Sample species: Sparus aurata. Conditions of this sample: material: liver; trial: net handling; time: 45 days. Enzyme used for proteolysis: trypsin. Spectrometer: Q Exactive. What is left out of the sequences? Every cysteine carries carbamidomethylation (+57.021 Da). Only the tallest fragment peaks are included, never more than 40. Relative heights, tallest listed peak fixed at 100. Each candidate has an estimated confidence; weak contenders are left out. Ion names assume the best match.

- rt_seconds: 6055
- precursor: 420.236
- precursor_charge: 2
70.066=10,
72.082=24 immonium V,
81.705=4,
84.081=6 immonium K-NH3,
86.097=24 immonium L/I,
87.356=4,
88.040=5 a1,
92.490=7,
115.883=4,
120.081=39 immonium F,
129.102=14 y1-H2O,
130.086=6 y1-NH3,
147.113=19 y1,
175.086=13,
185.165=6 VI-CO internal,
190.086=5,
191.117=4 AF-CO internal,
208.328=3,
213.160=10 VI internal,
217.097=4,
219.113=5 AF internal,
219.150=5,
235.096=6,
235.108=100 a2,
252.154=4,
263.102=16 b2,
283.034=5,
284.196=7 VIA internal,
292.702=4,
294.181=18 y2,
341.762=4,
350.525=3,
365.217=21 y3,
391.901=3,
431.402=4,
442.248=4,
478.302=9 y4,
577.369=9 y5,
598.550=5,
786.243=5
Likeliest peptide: DFVIAFK
Certainty: 0.99
Bond coverage: 5 of 6; Protein match: Protein disulfide-isomerase A4 (PDIA4, A0A671WKI0); Taxon: Sparus aurata; Neutral mass: 838.457 Da